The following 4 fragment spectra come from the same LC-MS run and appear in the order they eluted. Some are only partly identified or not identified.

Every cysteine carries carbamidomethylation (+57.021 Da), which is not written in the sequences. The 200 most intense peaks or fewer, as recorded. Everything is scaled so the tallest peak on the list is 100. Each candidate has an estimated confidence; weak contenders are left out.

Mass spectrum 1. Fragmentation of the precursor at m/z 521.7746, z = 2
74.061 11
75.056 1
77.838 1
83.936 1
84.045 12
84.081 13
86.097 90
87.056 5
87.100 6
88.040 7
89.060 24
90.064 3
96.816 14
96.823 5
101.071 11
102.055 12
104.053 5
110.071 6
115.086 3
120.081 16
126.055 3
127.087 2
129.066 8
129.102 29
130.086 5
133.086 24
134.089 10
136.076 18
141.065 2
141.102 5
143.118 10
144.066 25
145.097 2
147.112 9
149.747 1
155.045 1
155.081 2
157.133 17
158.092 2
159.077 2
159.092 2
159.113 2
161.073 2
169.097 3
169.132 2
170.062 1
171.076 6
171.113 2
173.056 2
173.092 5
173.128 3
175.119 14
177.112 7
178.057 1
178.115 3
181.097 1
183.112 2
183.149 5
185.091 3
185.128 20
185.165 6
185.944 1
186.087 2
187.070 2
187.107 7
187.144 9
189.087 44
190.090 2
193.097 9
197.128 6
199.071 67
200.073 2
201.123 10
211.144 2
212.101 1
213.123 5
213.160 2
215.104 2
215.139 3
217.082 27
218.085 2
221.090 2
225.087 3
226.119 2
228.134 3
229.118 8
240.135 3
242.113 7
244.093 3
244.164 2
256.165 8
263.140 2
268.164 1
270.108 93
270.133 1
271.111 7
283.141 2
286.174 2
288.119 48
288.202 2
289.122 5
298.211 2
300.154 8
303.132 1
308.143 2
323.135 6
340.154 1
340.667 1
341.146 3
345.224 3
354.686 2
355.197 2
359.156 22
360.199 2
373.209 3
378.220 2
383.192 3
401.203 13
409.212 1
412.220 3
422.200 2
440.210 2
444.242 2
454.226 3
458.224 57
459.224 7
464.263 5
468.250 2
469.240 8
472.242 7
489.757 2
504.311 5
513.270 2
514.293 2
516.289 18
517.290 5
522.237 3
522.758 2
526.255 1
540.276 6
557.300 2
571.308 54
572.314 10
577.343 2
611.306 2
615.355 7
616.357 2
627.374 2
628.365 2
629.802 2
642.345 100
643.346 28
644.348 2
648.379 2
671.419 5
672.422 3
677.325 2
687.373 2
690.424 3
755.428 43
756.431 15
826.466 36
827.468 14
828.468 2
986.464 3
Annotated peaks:
- 74.061: imm(T)
- 84.081: imm(K-NH3)
- 86.097: imm(L/I)
- 87.100: imm(L/I) isotope
- 88.040: a1
- 129.102: y1-H2O
- 130.086: y1-NH3
- 145.097: internal TA-CO
- 147.112: y1
- 155.081: internal TA-H2O
- 157.133: internal AL-CO
- 173.092: internal TA
- 185.128: internal AL
- 185.165: internal IV-CO
- 189.087: a2
- 190.090: a2 isotope
- 199.071: b2-H2O
- 200.073: b2-H2O isotope
- 213.160: internal IV
- 217.082: b2
- 218.085: b2 isotope
- 256.165: internal ALA
- 268.164: internal TAL-H2O
- 270.108: b3-H2O
- 271.111: b3-H2O isotope
- 286.174: internal TAL
- 288.119: b3
- 289.122: b3 isotope
- 298.211: internal LAI
- 341.146: y3-H2O
- 359.156: y3
- 373.209: a4
- 378.220: y7++
- 383.192: b4-H2O
- 401.203: b4
- 440.210: y4-H2O
- 444.242: a5
- 454.226: b5-H2O
- 458.224: y4
- 459.224: y4 isotope
- 464.263: y9++
- 472.242: b5
- 571.308: y5
- 572.314: y5 isotope
- 642.345: y6
- 643.346: y6 isotope
- 644.348: y6 2nd isotope
- 755.428: y7
- 756.431: y7 isotope
- 826.466: y8
- 827.468: y8 isotope
- 828.468: y8 2nd isotope
Leading candidate: DTALAIVN[Ammonia-loss]DK, probability 75% or something else, probability 25%

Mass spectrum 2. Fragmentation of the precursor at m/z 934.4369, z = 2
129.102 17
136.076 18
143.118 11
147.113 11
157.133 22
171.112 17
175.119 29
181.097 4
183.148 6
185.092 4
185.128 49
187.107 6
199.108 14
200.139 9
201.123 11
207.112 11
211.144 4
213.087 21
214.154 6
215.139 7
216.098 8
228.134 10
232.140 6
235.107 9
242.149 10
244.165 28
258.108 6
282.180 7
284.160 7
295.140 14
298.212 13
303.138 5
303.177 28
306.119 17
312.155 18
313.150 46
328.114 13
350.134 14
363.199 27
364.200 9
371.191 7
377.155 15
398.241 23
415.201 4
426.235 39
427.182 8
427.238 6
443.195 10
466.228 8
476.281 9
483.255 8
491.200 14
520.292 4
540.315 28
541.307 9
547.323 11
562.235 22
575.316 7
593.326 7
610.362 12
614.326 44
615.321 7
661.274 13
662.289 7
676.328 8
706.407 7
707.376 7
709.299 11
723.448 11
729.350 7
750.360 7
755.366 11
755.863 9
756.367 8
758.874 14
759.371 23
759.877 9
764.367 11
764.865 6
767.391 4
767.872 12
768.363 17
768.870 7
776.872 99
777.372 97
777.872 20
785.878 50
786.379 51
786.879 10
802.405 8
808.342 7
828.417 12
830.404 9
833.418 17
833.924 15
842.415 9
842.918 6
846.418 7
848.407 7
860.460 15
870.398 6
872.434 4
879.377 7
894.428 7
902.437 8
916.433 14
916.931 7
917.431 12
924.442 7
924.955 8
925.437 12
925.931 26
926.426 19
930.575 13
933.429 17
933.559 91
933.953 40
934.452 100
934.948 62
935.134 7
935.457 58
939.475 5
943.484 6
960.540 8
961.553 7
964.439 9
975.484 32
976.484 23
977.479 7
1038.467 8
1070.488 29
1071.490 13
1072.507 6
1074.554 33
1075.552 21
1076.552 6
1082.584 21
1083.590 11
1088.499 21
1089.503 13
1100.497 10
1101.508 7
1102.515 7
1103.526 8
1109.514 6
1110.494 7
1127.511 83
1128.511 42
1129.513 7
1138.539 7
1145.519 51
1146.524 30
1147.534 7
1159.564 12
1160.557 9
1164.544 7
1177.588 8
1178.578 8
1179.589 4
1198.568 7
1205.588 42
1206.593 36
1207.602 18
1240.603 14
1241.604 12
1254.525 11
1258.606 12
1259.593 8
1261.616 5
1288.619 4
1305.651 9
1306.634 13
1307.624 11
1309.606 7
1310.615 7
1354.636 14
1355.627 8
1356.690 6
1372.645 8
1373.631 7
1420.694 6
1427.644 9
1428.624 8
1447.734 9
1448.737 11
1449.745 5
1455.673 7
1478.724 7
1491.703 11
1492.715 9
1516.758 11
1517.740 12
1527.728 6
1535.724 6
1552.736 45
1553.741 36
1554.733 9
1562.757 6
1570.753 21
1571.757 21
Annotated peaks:
- 175.119: y1
- 207.112: a2
- 235.107: b2
- 350.134: b3
- 363.199: y3
- 364.200: y3 isotope
- 476.281: y4
- 547.323: y5
- 661.274: b6
- 750.360: y14-NH3++
- 758.874: y14++
- 759.371: y14++ isotope
- 759.877: y14++ 2nd isotope
- 860.460: y8
- 924.442: precursor-H2O++
- 975.484: y9
- 976.484: y9 isotope
- 977.479: y9 2nd isotope
- 1074.554: y10
- 1075.552: y10 isotope
- 1076.552: y10 2nd isotope
- 1205.588: y11
- 1206.593: y11 isotope
- 1207.602: y11 2nd isotope
- 1516.758: y14
Leading candidate: SFDPDVMVDNQAAISTR via the M+2 peak, probability 99%

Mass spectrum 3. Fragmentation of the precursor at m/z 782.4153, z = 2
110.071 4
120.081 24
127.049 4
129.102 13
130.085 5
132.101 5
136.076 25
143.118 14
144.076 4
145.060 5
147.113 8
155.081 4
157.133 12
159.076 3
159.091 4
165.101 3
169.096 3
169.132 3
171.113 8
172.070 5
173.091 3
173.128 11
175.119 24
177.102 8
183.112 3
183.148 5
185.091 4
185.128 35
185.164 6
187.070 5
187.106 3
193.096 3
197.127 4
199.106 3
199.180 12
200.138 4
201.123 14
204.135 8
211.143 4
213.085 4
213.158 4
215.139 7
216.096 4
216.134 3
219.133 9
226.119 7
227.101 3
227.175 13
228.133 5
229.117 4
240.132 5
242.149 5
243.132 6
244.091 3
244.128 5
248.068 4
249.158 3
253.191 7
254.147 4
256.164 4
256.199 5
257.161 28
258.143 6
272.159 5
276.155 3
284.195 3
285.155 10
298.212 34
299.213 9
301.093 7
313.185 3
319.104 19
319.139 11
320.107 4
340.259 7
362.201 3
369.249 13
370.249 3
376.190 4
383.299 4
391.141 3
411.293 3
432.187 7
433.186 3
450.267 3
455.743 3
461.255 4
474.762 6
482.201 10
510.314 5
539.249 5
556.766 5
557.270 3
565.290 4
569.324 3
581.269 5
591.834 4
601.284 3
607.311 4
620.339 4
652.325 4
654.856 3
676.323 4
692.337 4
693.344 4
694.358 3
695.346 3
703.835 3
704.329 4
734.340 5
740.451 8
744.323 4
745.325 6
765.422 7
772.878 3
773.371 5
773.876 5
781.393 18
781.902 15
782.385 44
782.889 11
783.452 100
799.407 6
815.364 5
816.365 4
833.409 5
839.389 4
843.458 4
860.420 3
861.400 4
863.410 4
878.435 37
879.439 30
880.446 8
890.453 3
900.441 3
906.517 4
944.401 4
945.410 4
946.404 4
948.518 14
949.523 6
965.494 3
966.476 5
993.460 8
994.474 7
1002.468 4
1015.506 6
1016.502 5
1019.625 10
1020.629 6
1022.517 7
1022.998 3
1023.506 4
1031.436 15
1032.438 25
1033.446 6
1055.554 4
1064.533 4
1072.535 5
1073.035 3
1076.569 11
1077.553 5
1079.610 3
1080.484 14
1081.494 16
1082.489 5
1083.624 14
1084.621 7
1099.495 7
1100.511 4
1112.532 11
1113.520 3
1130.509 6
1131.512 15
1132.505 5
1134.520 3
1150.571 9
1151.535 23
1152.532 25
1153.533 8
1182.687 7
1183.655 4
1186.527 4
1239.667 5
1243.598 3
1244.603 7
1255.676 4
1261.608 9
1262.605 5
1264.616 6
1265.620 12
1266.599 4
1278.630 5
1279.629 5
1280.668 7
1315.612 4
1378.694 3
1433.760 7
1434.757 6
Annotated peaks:
- 136.076: imm(Y)
- 157.133: a2
- 175.119: y1
- 185.128: b2
- 254.147: internal LAS-H2O
- 272.159: internal LAS
- 298.212: b3
- 299.213: b3 isotope
- 369.249: internal ALLA
- 370.249: internal ALLA isotope
- 376.190: y3
- 383.299: a4
- 411.293: b4
- 704.329: internal PELYSN
- 860.420: y7-H2O
- 861.400: y7-NH3
- 878.435: y7
- 879.439: y7 isotope
- 880.446: y7 2nd isotope
- 993.460: y8
- 1080.484: y9
- 1081.494: y9 isotope
- 1082.489: y9 2nd isotope
- 1151.535: y10
- 1152.532: y10 isotope
- 1153.533: y10 2nd isotope
- 1264.616: y11
- 1265.620: y11 isotope
Leading candidate: IALLASDPELYSNR via the M+2 peak, probability 99%

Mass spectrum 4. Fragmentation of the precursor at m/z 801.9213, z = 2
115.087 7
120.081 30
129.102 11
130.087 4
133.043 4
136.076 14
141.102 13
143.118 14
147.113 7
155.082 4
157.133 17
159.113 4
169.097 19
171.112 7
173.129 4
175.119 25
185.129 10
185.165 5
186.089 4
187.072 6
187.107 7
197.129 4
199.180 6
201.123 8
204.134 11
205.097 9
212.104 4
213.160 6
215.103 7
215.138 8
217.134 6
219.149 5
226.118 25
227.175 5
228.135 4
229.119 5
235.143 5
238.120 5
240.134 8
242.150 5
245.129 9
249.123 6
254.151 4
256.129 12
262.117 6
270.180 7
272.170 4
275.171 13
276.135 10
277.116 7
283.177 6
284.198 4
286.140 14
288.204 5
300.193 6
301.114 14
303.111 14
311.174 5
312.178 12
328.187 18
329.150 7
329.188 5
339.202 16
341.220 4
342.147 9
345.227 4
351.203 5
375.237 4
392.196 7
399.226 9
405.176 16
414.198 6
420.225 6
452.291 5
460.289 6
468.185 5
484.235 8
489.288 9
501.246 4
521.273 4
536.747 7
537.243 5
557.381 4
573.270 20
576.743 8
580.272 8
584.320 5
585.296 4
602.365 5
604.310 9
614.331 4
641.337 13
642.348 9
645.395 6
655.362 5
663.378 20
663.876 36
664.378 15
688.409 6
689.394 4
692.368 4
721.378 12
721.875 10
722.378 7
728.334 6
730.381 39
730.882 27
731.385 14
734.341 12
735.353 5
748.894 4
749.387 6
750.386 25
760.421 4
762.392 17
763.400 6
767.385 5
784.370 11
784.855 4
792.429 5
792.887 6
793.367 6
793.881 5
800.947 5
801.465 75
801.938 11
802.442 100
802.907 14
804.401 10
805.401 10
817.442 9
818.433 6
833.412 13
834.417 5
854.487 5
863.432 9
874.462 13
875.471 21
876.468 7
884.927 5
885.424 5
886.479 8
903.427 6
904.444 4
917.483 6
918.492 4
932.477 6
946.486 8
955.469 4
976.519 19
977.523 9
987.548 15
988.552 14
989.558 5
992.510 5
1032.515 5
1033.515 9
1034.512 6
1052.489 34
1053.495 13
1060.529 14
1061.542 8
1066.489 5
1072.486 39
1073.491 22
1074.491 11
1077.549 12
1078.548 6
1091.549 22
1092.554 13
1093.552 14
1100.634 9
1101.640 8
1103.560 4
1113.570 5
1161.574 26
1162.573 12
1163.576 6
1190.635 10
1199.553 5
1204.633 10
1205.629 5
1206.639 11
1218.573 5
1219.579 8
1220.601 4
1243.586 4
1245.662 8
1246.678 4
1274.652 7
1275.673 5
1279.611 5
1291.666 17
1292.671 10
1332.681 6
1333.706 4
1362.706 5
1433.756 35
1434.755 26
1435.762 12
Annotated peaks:
- 175.119: y1
- 187.107: a2
- 215.103: b2
- 300.193: a3
- 328.187: b3
- 329.188: b3 isotope
- 460.289: y4
- 817.442: y7
- 946.486: y8
- 1060.529: y9
- 1161.574: y10
- 1162.573: y10 isotope
- 1163.576: y10 2nd isotope
- 1274.652: y11
Leading candidate: VDLLTNEEEVTLAR via the M+1 peak, probability 90%

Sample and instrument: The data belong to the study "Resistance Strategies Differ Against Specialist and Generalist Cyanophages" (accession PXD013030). Proteins were proteolysed with trypsin. MS2 spectra: HCD, acquired on Q Exactive.